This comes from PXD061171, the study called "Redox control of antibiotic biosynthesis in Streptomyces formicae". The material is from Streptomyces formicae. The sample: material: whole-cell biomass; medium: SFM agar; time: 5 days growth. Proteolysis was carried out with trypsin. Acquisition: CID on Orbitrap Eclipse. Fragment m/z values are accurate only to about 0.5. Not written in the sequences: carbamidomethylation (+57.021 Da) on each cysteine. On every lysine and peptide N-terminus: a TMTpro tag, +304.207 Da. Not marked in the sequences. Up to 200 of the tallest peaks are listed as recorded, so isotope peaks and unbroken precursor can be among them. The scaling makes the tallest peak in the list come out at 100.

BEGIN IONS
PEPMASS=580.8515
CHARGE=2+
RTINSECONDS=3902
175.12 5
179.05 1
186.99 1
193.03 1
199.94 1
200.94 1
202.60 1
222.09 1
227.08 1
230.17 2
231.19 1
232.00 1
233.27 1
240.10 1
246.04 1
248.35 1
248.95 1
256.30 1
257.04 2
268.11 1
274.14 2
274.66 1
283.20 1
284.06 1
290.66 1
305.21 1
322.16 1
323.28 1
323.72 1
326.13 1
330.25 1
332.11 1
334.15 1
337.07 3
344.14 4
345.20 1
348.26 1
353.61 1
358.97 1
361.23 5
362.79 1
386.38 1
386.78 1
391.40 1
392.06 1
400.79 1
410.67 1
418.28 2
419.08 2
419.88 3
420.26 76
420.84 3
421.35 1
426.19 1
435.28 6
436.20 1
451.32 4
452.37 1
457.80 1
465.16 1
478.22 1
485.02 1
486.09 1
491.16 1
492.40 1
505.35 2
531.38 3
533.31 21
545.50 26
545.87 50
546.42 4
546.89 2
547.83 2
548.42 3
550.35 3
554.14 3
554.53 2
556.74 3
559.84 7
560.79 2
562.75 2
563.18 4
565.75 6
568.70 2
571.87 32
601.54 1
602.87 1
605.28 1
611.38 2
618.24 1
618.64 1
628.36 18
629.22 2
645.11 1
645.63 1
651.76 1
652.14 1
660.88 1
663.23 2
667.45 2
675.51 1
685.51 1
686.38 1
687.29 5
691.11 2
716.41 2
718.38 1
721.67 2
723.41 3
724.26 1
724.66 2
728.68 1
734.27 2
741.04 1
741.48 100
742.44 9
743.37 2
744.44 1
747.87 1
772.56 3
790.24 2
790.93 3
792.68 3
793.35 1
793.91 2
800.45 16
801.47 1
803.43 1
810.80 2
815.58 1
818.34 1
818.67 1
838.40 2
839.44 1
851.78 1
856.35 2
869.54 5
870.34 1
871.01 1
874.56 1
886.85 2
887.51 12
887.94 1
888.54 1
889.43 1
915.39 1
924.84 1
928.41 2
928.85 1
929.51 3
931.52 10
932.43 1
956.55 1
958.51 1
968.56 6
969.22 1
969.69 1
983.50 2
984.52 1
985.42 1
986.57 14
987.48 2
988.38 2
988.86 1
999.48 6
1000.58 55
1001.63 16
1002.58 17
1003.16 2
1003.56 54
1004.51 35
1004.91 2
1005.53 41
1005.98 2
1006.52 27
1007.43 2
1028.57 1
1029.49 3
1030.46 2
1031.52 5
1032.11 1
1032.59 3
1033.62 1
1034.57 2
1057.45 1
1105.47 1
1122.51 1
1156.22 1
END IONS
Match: DLPGISVR, probability 0.99
Theoretical neutral mass: 1159.6886 Da; Cleavages seen: 7 of 7; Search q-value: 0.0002; Source protein: Acetyltransferase, GNAT family (KY5_6454, A0A291QIQ7); Measured neutral mass: 1159.688 Da; Stretches of unproven order: none
Explained peaks: 741.48 (y7); 420.26 (b1); 571.87 (precursor-18^2); 533.31 (b2); 628.36 (y6); 800.45 (b5); 986.57 (b7); 887.51 (b6); 742.44 (y7 M+1); 968.56 (b7-18); 869.54 (b6-18); 175.12 (y1); 361.23 (y3); 687.29 (b4); 344.14 (y3-17); 531.38 (y5); 723.41 (y7-18); 505.35 (a2); 274.14 (y2); 987.48 (b7 M+1); 629.22 (y6 M+1); 724.26 (y7-18 M+1); 801.47 (b5 M+1); 870.34 (b6-18 M+1)